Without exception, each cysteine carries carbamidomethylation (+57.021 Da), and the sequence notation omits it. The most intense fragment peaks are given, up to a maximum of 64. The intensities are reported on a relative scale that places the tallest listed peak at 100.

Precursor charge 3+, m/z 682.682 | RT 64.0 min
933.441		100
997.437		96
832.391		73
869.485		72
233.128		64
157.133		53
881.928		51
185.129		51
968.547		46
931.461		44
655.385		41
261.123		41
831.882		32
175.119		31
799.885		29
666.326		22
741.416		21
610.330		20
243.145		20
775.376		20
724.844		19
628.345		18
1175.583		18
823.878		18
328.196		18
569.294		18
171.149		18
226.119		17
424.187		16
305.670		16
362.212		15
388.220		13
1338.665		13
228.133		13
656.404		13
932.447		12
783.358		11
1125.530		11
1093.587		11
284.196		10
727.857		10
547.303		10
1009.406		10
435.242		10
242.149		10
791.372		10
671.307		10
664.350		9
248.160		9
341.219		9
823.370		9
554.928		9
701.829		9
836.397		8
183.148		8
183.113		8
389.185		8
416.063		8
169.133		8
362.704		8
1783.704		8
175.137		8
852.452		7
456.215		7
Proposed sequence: AIVVNTGNANAGTGEPGLAAAR plus a sodium ion in place of a proton (+21.982 Da), site not determined (about even)
Observed mass: 2045.024 Da
Assigned peaks: a_2 157.133 | y_1 175.119 | b_2 185.129 | int GLA 242.149 | b_3 284.196 | y_7++ 328.196 | b_7 655.385 | y_16++ 724.844 | y_17++ 775.376 | y_18-H2O++ 823.370 | y_18-NH3++ 823.878 | y_18++ 832.391 | y_19++ 881.928 | y_20++ 931.461

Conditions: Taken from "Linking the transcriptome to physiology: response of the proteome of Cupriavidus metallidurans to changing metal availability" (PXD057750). Species of origin: Cupriavidus metallidurans CH34. Ultrasonication, ultracentrifugation into soluble and membrane fractions, SP3 digestion with trypsin/Lys-C, C18 cleanup; 180 min nanoLC gradient, Orbitrap Exploris 480 with FAIMS, label-free. Sample conditions: medium: Tris-buffered mineral salt medium with sodium gluconate. The digest was prepared with trypsin. Acquisition details: instrument Orbitrap Exploris 480, fragmentation HCD.